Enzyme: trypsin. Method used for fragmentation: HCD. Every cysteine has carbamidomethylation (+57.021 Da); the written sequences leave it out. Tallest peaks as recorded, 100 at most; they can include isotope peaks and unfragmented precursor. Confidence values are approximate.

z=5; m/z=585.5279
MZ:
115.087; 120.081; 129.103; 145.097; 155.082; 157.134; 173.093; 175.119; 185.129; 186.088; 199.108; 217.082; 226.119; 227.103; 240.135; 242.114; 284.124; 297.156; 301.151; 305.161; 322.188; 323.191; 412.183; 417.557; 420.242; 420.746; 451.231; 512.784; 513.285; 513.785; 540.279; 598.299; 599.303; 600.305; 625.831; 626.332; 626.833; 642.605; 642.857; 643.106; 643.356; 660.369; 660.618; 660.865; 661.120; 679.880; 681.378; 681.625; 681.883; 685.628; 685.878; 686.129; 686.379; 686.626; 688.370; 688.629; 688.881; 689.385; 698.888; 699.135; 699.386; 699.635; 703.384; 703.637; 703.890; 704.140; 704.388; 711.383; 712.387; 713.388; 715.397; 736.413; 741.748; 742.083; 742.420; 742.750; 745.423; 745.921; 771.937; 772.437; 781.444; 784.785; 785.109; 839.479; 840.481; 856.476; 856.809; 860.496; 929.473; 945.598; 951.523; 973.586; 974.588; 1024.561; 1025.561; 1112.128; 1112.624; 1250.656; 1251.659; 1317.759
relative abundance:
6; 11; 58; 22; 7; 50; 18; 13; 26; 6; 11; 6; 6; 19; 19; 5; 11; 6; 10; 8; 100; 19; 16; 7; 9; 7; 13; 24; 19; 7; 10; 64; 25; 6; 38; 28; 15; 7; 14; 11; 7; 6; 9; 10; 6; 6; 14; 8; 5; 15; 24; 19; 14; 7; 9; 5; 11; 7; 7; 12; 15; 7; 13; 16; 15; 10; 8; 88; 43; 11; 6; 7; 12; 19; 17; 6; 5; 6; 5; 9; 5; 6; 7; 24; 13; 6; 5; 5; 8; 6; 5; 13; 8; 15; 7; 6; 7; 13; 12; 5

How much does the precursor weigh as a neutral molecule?
2922.603 Da = 5 × (m/z − 1.00728).

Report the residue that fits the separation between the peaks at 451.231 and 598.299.
With a residue mass of 147.068, phenylalanine (F) matches the gap of 147.068.

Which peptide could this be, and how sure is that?
LATASEKGTVIRVFSIPEGQKLFEFR, 99%

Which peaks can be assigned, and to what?
| m/z | ion |
|---|---|
| 175.119 | y1+ +R |
| 322.188 | y2+ +F |
| 451.231 | y3+ +E |
| 226.119 | y3++ |
| 598.299 | y4+ +F |
| 711.383 | y5+ +L |
| 839.479 | y6+ +K |
| 420.242 | y6++ |
| 1024.561 | y8+ +GQ |
| 512.784 | y8++ |
| 1250.656 | y10+ +PE |
| 625.831 | y10++ |
| 417.557 | y10+++ |
| 1112.128 | y19++ |
| 741.748 | y19+++ |
| 856.476 | y22+++ +SEK |
| 185.129 | b2+ +LA |
| 305.161 | y2-NH3+ |
| 771.937 | b15-H2O++ |
| 772.437 | b15-NH3++ |
| 157.134 | a2+ |
| 145.097 | int AT-CO |
| 155.082 | int AT-H2O |
| 173.093 | int AT |
| 186.088 | int GQ |
| 199.108 | int PE-CO |
| 217.082 | int SE |
| 227.103 | int PE |
| 284.124 | int PEG |
| 412.183 | int PEGQ |
| 540.279 | int PEGQK |
| 120.081 | immonium F |
| 323.191 | y2+ M+1 |
| 420.746 | y6++ M+1 |
| 513.285 | y8++ M+1 |
| 513.785 | y8++ M+2 |
| 599.303 | y4+ M+1 |
| 600.305 | y4+ M+2 |
| 626.332 | y10++ M+1 |
| 626.833 | y10++ M+2 |
| 712.387 | y5+ M+1 |
| 713.388 | y5+ M+2 |
| 742.083 | y19+++ M+1 |
| 742.420 | y19+++ M+2 |
| 742.750 | y19+++ M+3 |
| 840.481 | y6+ M+1 |
| 856.809 | y22+++ M+1 |
| 1025.561 | y8+ M+1 |
| 1112.624 | y19++ M+1 |
| 1251.659 | y10+ M+1 |

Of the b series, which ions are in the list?
b2.